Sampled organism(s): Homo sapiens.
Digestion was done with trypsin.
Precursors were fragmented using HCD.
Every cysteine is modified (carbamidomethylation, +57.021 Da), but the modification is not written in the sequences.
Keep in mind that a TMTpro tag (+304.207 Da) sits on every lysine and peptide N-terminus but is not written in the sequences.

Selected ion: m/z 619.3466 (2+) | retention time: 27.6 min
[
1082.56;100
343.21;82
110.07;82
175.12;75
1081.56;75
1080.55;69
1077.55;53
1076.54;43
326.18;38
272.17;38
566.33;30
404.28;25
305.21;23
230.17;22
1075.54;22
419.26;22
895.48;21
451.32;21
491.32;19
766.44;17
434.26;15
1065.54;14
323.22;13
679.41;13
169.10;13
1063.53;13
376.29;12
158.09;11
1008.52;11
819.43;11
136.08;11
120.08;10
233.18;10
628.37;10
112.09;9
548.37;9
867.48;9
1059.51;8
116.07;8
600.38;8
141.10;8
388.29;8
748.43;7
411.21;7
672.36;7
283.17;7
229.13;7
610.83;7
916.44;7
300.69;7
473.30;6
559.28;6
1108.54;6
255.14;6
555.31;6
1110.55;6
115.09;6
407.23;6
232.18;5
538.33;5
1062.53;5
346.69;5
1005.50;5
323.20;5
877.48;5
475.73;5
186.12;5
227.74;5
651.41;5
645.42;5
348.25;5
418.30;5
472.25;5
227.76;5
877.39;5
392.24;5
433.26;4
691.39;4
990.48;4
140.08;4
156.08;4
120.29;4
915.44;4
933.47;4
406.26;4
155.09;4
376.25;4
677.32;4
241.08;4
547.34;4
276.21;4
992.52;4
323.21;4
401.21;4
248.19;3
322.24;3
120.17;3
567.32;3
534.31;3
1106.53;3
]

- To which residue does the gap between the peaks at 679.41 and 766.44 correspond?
  The residue mass of serine (S) is 87.03, which matches the gap of 87.03.

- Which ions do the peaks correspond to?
  175.12 y1 | 343.21 y3 | 472.25 y4 | 559.28 y5 | 672.36 y6 | 819.43 y7 | 419.26 b1 | 566.33 b2 | 679.41 b3 | 766.44 b4 | 895.48 b5 | 158.09 y1-NH3 | 229.13 y2-NH3 | 326.18 y3-NH3 | 401.21 y7-H2O++ | 748.43 b4-H2O | 877.48 b5-H2O | 538.33 a2 | 651.41 a3 | 867.48 a5 | 610.83 prec-NH3++ | 112.09 immonium R-NH3 | 120.08 immonium F | 305.21 cleaved tag

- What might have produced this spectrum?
  1) NFISEPAR, probability 0.99

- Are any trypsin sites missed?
  None present.

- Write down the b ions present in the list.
  b1, b2, b3, b4 and b5.

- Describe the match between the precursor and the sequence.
  From the calculated m/z, 619.3466, an error of -0.1 ppm follows.